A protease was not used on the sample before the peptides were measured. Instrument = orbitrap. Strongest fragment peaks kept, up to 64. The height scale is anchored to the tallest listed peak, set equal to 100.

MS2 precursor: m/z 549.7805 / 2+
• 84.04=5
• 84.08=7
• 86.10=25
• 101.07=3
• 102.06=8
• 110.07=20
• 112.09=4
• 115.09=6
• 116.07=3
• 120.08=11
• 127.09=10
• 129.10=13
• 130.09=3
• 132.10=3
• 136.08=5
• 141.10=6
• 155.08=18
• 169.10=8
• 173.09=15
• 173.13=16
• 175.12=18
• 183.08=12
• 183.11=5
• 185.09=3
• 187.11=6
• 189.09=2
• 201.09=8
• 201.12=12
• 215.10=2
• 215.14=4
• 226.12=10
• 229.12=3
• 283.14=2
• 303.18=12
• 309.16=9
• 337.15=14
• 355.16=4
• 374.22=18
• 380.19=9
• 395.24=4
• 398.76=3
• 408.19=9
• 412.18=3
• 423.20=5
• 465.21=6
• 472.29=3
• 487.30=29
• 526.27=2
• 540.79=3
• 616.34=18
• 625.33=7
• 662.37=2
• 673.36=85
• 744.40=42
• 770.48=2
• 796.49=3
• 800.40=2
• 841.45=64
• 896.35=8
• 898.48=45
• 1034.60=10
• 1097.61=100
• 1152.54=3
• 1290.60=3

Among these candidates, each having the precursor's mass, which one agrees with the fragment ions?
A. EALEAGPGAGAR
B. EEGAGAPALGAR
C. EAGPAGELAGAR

The answer is C. Matched ions (b and y): 5 for A, 3 for B and 11 for C.

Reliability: 0.99
What each peak is:
| m/z | ion |
|---|---|
| 673.36 | y7 |
| 841.45 | y9 |
| 898.48 | y10 |
| 744.40 | y8 |
| 487.30 | y5 |
| 86.10 | immonium L/I |
| 374.22 | y4 |
| 616.34 | y6 |
| 155.08 | int GP |
| 175.12 | y1 |
| 173.09 | a2 |
| 337.15 | b4-H2O |
| 183.08 | b2-H2O |
| 303.18 | y3 |
| 127.09 | int GP-CO |
| 226.12 | int AGP |
| 408.19 | b5-H2O |
| 169.10 | int PA |
| 102.06 | a1 |
| 201.09 | b2 |
| 465.21 | b6-H2O |
| 141.10 | int PA-CO |
| 84.04 | immonium E-H2O |
| 112.09 | immonium R-NH3 |
| 355.16 | b4 |
| 283.14 | int GPAG |